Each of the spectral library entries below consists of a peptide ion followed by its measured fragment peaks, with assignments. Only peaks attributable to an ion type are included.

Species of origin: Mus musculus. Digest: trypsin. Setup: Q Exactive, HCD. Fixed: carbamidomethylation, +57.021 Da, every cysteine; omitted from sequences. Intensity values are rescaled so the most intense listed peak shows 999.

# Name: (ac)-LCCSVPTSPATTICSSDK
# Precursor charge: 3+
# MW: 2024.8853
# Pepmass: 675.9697
911.412 / 999 <y_8>; 1079.504 / 841 <y_10>; 545.184 / 824 <b_4-H2O>; 596.233 / 809 <y_5>;
644.252 / 723 <b_5-H2O>; 982.448 / 673 <y_9>; 316.132 / 578 <b_2>; 810.365 / 557 <y_7>;
709.311 / 514 <y_6>; 298.121 / 414 <b_2-H2O>; 141.102 / 401 <int. PA-CO>; 268.128 / 380 <int. PTS-H2O>;
169.097 / 329 <int. PA>; 476.162 / 324 <b_3>; 563.195 / 302 <b_4>; 436.205 / 295 <y_4>;
540.255 / 295 <y_10²⁺>; 662.262 / 223 <b_5>; 531.252 / 218 <y_10-H2O²⁺>; 1166.535 / 196 <y_11>;
349.171 / 195 <y_3>; 185.091 / 190 <int. SP>; 286.137 / 184 <int. PTS>
Est. probability: 90%

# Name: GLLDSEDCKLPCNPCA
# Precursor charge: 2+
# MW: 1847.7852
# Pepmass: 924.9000
347.138 / 999 <y_3>; 718.264 / 521 <y_6>; 1131.536 / 479 <b_10>; 250.085 / 358 <y_2>;
372.133 / 325 <int. PCN>; 133.043 / 200 <imm C(cam)>; 143.117 / 190 <a_2>; 171.112 / 190 <b_2>;
461.180 / 154 <y_4>; 1018.454 / 133 <b_9>; 1113.522 / 131 <b_10-H2O>; 284.197 / 97 <b_3>;
890.350 / 91 <b_8>; 1502.661 / 75 <b_13>
Est. probability: 99%